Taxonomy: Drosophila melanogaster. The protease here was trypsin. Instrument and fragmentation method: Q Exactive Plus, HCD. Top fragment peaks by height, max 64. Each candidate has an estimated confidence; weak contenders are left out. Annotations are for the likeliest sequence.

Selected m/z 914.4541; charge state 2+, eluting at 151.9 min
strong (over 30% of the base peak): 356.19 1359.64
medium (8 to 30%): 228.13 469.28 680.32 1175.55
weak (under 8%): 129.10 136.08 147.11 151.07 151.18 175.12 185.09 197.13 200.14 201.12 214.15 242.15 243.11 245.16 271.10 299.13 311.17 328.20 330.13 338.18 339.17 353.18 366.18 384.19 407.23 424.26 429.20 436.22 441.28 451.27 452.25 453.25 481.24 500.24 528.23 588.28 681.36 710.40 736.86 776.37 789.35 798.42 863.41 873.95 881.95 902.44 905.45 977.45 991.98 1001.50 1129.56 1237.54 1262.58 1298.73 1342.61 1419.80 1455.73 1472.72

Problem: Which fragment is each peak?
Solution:
y1 +R	175.12
y5	776.37
y6 +S	863.41
y7 +N	977.45
y9 +PT	1175.55
y9++	588.28
y10 +S	1262.58
y11 +P	1359.64
y11++	680.32
y12 +L	1472.72
y12++	736.86
b2 +LN	228.13
b3 +Q	356.19
b4 +L	469.28
y11-NH3	1342.61
b3-H2O	338.18
b3-NH3	339.17
b4-H2O	451.27
b4-NH3	452.25
a2	200.14
a3	328.20
a4	441.28
parent-H2O++	905.45
internal PS	185.09
internal QL-CO	214.15
internal QL	242.15
internal NQ	243.11
internal NSP	299.13
internal NQLP	453.25
imm. Y	136.08

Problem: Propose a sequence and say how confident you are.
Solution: {"LNQLPSPTNSPYLC(nem)R": "firm"}

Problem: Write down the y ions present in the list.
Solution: y1, y5, y6, y7, y9, y10, y11 and y12.

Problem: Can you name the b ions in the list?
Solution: b2, b3 and b4.

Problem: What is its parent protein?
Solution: Zinc transporter 63C, isoform F (ZnT63C, M9PEG6), residues 384 to 398.